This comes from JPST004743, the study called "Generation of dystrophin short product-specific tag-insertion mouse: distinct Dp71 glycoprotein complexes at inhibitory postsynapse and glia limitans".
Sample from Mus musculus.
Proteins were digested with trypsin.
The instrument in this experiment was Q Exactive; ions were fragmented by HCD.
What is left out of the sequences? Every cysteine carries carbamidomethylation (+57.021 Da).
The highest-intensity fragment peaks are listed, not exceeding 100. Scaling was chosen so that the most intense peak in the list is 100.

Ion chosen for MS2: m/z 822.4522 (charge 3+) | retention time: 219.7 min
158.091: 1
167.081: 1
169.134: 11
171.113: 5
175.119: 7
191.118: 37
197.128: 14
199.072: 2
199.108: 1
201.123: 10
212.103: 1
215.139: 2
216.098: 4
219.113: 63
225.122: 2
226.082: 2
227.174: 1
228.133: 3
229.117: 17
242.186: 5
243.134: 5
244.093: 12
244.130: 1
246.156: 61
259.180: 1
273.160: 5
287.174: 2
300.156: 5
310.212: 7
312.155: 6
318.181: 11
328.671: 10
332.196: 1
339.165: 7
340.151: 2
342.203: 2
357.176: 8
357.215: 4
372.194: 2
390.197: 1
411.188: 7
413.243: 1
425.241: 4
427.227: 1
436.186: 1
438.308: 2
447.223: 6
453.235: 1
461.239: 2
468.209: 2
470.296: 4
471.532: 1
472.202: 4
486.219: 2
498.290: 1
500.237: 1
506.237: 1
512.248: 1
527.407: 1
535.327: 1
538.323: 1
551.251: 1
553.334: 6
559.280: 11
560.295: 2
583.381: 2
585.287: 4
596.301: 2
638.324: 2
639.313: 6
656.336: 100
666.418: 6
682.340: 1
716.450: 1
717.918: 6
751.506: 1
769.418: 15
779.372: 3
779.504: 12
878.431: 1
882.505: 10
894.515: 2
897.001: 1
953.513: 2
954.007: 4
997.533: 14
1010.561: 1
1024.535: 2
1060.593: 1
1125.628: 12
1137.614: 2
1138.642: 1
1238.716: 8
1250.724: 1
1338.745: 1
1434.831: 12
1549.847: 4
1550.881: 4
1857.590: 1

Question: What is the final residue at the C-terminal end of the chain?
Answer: The residue is arginine (R).

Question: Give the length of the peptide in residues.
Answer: 22 amino acid residues.

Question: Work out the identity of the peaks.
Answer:
y1 +R: 175.119
y2 +A: 246.156
y5 +PTD: 559.280
y6 +P: 656.336
y6 2+: 328.671
y7 +L: 769.418
y8 +L: 882.505
y9 +D: 997.533
y10 +K: 1125.628
y11 +L: 1238.716
y13 +PV: 1434.831
y13 2+: 717.918
y14 +D: 1549.847
y17 2+ +NEL: 953.513
b2 +FA: 219.113
b3 +V: 318.181
b4 +E: 447.223
y1-NH3: 158.091
y6-H2O: 638.324
y6-NH3: 639.313
b16-NH3 2+: 897.001
a2: 191.118
internal PV-CO: 169.134
internal AV: 171.113
internal PV: 197.128
internal PT: 199.108
internal VE-CO: 201.123
internal EL-CO: 215.139
internal NE-CO: 216.098
internal EL-H2O: 225.122
internal NE-H2O: 226.082
internal LL: 227.174
internal LN: 228.133
internal VE: 229.117
internal LK: 242.186
internal EL: 243.134
internal NE: 244.093
internal KD: 244.130
internal AVE: 300.156
internal PVL: 310.212
internal DPV: 312.155
internal ELN-H2O: 339.165
internal VEL: 342.203
internal ELN: 357.176
internal LKD: 357.215
internal PPTD: 411.188
internal LDPV: 425.241
internal PVLK: 438.308
internal LKDL: 470.296
internal NELD: 472.202
internal ELNE: 486.219
internal PVLKD: 553.334
internal PVLKDL: 666.418

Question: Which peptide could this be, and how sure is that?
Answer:
- FAVELNELDPVLKDLLPPTDAR (confidence 99%)